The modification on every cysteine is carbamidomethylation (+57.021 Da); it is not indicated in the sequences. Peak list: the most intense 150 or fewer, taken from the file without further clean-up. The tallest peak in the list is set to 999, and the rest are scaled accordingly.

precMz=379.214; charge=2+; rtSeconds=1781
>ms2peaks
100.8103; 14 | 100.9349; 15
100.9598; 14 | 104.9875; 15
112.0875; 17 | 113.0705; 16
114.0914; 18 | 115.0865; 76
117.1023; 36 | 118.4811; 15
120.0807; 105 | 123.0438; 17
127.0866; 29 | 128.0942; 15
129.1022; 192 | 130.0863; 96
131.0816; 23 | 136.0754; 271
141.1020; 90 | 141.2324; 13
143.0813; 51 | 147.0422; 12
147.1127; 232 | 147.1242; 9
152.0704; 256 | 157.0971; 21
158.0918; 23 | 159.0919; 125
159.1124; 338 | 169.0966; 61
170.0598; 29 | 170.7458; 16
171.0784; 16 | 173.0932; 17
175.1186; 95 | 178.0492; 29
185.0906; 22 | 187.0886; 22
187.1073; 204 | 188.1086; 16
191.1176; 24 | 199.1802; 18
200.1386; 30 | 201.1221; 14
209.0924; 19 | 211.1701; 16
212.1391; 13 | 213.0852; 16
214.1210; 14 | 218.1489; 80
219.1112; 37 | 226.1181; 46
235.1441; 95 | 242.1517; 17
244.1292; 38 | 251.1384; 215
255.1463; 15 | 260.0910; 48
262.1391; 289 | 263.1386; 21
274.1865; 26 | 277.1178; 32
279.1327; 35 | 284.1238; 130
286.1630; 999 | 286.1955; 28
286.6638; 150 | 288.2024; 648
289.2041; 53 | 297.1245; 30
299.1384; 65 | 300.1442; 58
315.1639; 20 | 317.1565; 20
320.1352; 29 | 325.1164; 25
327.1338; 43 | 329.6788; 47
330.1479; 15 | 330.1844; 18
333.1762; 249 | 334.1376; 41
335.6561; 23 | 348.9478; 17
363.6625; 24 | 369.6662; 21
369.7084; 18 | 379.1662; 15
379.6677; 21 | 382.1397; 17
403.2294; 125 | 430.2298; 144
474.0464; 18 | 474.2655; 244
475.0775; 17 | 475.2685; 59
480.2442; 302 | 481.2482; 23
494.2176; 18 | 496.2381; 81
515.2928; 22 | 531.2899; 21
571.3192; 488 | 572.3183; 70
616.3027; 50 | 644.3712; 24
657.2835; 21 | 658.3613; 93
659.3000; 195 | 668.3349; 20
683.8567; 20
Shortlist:
- VSPADIR	99%
Modifications: none
Cleavages seen: 6 of 6
Measured neutral mass: 756.413 Da
Residues the ladder does not order: none
Matched peaks: 112.0875: immonium R-NH3; 157.0971: int(SP-CO); 158.0918: y1-NH3; 159.1124: a2; 169.0966: b2-H2O; 175.1186: y1; 185.0906: int(SP); 187.1073: b2; 188.1086: b2 iso1; 284.1238: int(PAD); 286.1630: y5(2+); 286.6638: y5(2+) iso1; 288.2024: y2; 289.2041: y2 iso1; 329.6788: y6(2+); 403.2294: y3; 474.2655: y4; 475.2685: y4 iso1; 571.3192: y5; 572.3183: y5 iso1

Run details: This sample is of Marchantia polymorpha origin. Sample details: run type: fraction series; material: thallus with rhizoids; pooled conditions: Tak-1, Tak-2, Mpfer-1, Mpmri-1; extract: strong cation exchange fractionation; fraction: SCX fraction 6. enzyme=trypsin. These are HCD spectra acquired on Q Exactive Plus.